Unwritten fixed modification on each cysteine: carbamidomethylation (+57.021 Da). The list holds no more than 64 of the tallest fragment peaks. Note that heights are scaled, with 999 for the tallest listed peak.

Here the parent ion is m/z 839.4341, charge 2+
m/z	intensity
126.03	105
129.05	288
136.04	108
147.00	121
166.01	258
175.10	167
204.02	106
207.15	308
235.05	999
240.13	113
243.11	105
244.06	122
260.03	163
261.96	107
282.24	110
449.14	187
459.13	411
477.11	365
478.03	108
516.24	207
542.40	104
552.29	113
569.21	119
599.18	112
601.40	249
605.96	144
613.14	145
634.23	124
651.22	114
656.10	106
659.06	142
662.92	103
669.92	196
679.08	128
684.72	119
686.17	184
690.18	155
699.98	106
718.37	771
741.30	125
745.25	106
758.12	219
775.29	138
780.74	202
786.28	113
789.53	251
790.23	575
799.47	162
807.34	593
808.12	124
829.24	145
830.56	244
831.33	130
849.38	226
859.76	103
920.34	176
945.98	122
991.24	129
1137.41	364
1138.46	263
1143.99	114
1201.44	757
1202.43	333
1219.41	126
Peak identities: y1 at 147.00; b2 at 243.11; a4 at 449.14; y4 at 459.13; b4 at 477.11; b4 iso1 at 478.03; y12^2 or b12-18^2 at 601.40; y13^2 at 669.92; y14^2 at 718.37; b8 at 829.24; precursor-18^2 at 830.56; y8 at 849.38; y9 at 920.34; y10 at 991.24; y12 at 1201.44; y12 iso1 at 1202.43; b12 at 1219.41
Matches:
  LEPHPLAAATAM(+15.99)PSQK	99%
Modified residues: oxidation on M12
Elemental formula: C73H120N20O23S
Cleavages seen: 8 of 15
Protein match: Mesoderm-expressed 2, isoform B (Mes2, Q9VNP3)
Species: Drosophila melanogaster

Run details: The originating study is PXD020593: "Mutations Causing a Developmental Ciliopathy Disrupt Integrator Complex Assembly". Species in the dataset: Drosophila melanogaster and Homo sapiens. Conditions of this sample: strain: S2. enzyme=trypsin. Spectrometer: Orbitrap Fusion. Fragment m/z values are accurate only to about 0.5.